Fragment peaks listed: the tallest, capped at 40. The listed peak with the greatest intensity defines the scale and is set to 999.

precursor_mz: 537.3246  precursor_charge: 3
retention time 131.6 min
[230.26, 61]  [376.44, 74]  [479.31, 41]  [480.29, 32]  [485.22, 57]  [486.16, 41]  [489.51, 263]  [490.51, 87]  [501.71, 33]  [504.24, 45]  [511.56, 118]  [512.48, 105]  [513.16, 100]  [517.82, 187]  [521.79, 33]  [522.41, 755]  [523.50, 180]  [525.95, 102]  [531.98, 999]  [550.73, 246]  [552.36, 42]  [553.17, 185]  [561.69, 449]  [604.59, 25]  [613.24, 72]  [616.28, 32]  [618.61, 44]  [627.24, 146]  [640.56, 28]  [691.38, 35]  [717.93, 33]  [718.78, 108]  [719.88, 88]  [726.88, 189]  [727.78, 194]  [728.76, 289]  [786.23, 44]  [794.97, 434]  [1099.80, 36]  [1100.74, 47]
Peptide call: unknown
Neutral mass: 1608.952 Da

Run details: The sample derives from Mus musculus. The sample: strain: Diversity Outbred; material: heart; mixed in run: 10 mice of ages 6, 12 and 18 months, both sexes. Enzyme used for proteolysis: trypsin. Fragmentation was carried out by CID, with Orbitrap Fusion as the instrument. Fragment m/z values are accurate only to about 0.5.